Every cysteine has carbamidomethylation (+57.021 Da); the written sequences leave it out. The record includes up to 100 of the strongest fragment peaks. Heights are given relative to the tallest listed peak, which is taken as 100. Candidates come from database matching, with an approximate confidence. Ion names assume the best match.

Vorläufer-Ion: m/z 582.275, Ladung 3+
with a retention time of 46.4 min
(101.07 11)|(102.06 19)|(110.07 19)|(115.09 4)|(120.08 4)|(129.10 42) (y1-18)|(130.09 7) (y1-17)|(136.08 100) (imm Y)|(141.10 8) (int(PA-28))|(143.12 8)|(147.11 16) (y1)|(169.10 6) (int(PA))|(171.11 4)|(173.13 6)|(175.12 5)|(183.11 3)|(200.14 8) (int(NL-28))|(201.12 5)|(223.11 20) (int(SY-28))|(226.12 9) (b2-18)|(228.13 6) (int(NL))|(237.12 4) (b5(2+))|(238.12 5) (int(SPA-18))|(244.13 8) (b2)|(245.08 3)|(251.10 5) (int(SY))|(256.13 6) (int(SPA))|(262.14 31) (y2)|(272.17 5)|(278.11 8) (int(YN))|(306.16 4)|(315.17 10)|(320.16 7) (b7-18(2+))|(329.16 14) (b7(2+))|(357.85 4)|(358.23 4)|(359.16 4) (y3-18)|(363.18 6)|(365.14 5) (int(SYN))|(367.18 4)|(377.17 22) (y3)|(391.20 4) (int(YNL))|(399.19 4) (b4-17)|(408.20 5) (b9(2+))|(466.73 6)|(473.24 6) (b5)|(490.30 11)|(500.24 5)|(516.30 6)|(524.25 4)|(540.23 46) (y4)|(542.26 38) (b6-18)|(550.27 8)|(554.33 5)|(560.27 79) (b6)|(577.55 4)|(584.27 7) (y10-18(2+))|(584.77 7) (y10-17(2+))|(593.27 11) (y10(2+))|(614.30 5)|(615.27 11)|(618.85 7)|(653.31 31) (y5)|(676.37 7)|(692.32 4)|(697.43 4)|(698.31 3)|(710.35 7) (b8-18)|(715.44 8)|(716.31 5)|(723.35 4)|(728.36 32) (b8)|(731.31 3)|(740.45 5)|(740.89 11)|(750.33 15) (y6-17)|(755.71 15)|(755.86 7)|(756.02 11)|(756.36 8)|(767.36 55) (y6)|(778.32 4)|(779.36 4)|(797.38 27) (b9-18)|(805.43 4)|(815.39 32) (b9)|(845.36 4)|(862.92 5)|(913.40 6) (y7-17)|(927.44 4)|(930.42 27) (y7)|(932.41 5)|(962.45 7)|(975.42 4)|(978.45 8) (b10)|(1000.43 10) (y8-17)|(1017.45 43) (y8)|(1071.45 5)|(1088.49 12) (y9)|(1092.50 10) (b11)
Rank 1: KDTAGSPASYNLYDDK (prob. 99%)
Mods: none
Elemental formula: C75H113N19O29
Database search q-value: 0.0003
Specificity: one end was not made by the enzyme

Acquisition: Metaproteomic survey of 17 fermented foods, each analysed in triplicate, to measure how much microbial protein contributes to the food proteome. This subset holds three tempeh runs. Conditions of this sample: material: tempeh; extract: SDS lysate, S-Trap tryptic peptides. For digestion, trypsin was used. Acquisition: HCD on Orbitrap Exploris 480.